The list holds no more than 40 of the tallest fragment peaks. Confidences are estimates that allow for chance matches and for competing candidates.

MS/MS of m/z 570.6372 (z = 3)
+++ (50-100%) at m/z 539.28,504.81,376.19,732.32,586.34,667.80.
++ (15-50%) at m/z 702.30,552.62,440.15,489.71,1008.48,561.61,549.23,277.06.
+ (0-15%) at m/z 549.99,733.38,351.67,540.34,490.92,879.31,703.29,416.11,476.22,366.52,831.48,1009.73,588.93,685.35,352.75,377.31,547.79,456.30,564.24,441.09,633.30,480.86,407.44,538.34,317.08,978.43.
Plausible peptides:
  [TMT6plex]-AM[Oxidation]QGVFEYYK[TMT6plex] (0.99)
PTMs: a TMT 6/10/11-plex tag on the N-terminus, oxidation on M2 and a TMT 6/10/11-plex tag on K10 | Molecular formula: C74[13C]8H122N14[15N]2O21S | Theoretical neutral mass: 1708.8900 Da | Backbone bonds with an ion: 6 of 9 | Source protein: A-agglutinin-binding subunit (AGA2, P32781) | Position in protein: 51-60 | Species: Saccharomyces cerevisiae | Observed mass: 1708.890 Da | Residues whose order the peaks leave open: A1-G4
Marked peaks: y1 = 376.19 | y2 = 539.28 | y3 = 702.30 | y3^2+ = 351.67 | y4 = 831.48 | y4^2+ = 416.11 | y5 = 978.43 | y5^2+ = 489.71 | b4 = 633.30 | b4^2+ = 317.08 | b5 = 732.32 | b5^2+ = 366.52 | b6 = 879.31 | b6^2+ = 440.15 | b7 = 1008.48 | b7^2+ = 504.81 | b8^2+ = 586.34 | b9^2+ = 667.80 | y3-17 = 685.35 | y5-18^2+ = 480.86 | y1 13C = 377.31 | y2 13C = 540.34 | y3 13C = 703.29 | b5 13C = 733.38

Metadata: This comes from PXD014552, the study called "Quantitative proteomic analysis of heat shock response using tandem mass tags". Sample organism: Saccharomyces cerevisiae. Fragments were measured at unit resolution, so match them within 0.5 m/z.